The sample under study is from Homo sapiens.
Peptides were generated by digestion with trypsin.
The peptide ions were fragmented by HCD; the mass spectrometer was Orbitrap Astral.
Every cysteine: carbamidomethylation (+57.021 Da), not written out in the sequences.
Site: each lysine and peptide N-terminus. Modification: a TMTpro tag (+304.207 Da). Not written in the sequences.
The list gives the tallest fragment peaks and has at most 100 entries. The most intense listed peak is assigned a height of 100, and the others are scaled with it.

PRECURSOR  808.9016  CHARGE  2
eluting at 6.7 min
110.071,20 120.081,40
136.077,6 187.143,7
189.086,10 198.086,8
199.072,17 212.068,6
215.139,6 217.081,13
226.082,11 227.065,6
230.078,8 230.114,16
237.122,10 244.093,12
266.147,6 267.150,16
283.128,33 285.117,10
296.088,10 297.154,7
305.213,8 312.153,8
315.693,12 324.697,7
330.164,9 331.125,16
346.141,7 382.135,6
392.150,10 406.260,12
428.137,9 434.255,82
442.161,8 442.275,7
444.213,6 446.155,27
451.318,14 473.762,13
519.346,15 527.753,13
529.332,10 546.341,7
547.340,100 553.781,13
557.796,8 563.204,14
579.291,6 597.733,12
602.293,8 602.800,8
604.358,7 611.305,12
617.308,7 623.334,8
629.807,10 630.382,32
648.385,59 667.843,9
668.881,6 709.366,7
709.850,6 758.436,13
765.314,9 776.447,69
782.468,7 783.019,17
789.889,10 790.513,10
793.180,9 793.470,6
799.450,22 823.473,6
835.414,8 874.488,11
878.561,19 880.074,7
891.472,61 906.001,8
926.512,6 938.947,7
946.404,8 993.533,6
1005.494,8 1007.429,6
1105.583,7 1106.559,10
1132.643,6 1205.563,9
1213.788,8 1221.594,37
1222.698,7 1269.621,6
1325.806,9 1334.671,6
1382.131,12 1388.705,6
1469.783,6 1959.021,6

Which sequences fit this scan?
EITQDTNDITY (very high)

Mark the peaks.
ion	m/z
Y immonium	136.077
y2	283.128
whole tag	305.213
internal DIT-H2O	312.153
internal DIT	330.164
internal DTN	331.125
a1	406.260
b1	434.255
a2	519.346
b2-H2O	529.332
b2	547.340
b3-H2O	630.382
b3	648.385
b4-H2O	758.436
b4	776.447
b5	891.472
b7	1106.559
b8	1221.594
b9	1334.671

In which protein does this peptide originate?
Tyrosine-protein phosphatase non-receptor type substrate 1 (SIRPA, P78324), residues 419 to 429.